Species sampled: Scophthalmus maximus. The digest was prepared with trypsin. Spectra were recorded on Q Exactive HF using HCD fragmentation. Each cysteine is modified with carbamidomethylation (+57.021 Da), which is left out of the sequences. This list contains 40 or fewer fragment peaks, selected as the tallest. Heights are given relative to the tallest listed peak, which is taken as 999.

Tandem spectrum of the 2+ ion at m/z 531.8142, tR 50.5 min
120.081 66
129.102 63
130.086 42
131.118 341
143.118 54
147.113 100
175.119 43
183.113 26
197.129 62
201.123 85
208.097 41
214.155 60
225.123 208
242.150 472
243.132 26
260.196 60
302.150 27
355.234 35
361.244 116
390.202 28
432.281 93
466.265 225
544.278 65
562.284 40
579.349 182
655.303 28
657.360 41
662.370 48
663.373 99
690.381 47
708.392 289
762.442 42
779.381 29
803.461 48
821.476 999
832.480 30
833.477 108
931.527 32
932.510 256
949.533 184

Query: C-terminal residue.
Lysine, written K.

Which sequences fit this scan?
{"IQLEFATLK": "99%"}

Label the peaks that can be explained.
immonium F at 120.081; y1-18 at 129.102; y1-17 at 130.086; y1 at 147.113; a2 at 214.155; b2-17 at 225.123; b2 at 242.150; internal LE at 243.132; y2 at 260.196; b3 at 355.234; y3 at 361.244; internal LEF at 390.202; y4 at 432.281; b4-18 at 466.265; y5 at 579.349; y6-18 at 690.381; y6 at 708.392; y7-18 at 803.461; y7 at 821.476; y8-18 at 931.527; y8-17 at 932.510; y8 at 949.533